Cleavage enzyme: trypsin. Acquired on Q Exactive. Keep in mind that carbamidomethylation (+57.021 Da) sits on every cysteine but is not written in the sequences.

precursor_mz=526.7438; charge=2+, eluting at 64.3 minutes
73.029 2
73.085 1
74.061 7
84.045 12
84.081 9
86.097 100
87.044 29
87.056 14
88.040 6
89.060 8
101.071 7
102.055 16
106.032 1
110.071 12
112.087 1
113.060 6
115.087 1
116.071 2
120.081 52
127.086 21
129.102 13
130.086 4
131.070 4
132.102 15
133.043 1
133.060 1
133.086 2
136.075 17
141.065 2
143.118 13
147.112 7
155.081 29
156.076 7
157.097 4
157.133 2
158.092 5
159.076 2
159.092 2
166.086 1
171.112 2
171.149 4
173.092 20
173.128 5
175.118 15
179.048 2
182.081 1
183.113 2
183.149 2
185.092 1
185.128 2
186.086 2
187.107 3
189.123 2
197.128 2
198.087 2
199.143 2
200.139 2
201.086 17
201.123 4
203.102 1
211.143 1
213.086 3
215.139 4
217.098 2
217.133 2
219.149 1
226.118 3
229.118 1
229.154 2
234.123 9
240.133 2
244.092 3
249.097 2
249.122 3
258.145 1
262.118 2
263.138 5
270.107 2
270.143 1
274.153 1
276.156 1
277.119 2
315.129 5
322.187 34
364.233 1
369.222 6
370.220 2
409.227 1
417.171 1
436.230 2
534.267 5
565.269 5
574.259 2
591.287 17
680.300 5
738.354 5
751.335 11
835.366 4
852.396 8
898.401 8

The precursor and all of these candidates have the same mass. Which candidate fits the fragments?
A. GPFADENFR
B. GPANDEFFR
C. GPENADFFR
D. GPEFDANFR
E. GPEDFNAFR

Answer: A (GPFADENFR).

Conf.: high
Interpreted peaks: 84.045: Imm-E-H2O | 87.056: Imm-N | 88.040: Imm-D | 102.055: Imm-E | 112.087: Imm-R-NH3 | 120.081: Imm-F | 127.086: a(2)+ | 155.081: b(2)+ | 158.092: y(1)-NH3+ | 175.118: y(1)+ | 274.153: a(3)+ | 322.187: y(2)+ | 436.230: y(3)+ | 565.269: y(4)+ | 680.300: y(5)+ | 751.335: y(6)+ | 898.401: y(7)+